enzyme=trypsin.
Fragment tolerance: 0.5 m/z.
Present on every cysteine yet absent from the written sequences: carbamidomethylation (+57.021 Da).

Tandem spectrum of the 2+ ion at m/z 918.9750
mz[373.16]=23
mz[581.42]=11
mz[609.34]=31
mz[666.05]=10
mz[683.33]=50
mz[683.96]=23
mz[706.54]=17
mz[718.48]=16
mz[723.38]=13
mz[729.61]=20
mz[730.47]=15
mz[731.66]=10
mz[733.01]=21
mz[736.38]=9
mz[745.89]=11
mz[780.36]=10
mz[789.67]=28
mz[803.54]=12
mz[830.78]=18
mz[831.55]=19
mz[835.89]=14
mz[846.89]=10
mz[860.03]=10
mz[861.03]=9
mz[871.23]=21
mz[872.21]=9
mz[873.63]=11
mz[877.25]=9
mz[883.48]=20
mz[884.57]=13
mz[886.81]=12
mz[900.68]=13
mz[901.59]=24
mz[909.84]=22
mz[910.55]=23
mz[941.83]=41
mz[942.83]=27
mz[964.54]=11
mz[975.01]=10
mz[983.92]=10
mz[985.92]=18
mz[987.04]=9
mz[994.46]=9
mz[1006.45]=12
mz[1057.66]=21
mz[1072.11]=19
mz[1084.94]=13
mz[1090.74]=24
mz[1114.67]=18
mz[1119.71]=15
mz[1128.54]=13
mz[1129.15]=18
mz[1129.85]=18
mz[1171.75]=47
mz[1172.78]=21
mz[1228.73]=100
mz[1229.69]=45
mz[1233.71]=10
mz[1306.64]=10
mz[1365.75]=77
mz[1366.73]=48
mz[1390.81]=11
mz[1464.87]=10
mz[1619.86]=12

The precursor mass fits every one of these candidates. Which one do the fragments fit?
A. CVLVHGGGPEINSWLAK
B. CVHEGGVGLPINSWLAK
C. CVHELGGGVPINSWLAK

Answer: A (CVLVHGGGPEINSWLAK).

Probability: 0.99
Interpreted peaks:
1228.73,y_12
1365.75,y_13
683.33,y_13++
1366.73,y_13 isotope
1171.75,y_11
1229.69,y_12 isotope
609.34,b_5
789.67,y_15++
373.16,b_3
1057.66,y_9
733.01,y_14++
1172.78,y_11 isotope
831.55,y_7
1114.67,y_10
718.48,y_6
1119.71,b_11
723.38,b_7
1619.86,b_15
1006.45,b_10
581.42,a_5
1233.71,b_12
780.36,b_8
1464.87,y_14